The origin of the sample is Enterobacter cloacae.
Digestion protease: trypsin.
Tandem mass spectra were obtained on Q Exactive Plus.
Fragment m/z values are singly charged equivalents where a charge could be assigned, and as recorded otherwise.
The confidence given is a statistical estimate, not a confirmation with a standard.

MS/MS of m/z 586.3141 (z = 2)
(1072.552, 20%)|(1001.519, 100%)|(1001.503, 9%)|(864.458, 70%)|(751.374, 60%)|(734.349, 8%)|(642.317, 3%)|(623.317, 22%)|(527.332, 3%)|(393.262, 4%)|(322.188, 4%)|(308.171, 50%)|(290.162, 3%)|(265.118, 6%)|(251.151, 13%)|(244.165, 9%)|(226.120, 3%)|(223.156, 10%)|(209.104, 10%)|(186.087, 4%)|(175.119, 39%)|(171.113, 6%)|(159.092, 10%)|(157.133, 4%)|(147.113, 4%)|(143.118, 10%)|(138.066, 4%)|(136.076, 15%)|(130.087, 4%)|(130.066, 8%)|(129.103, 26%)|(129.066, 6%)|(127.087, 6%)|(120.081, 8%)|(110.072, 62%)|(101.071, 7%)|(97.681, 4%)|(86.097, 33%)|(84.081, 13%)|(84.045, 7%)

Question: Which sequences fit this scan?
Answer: VAHLQSFVDR
Match confidence: very strong
Also possible: n/a

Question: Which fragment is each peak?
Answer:
- 175.119: y1
- 623.317: y5
- 751.374: y6
- 864.458: y7
- 1001.519: y8
- 1072.552: y9
- 171.113: b2
- 308.171: b3
- 734.349: y6-NH3
- 290.162: b3-H2O
- 143.118: a2
- 209.104: internal AH
- 223.156: internal HL-CO
- 251.151: internal HL
- 322.188: internal AHL
- 84.045: imm. Q-NH3
- 86.097: imm. L/I
- 101.071: imm. Q
- 110.072: imm. H
- 120.081: imm. F

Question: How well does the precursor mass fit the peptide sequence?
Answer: Theory gives m/z 586.3146; the error is then -0.8 ppm.

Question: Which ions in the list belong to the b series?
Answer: b2 and b3.

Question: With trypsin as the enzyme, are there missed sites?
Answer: Count: 0.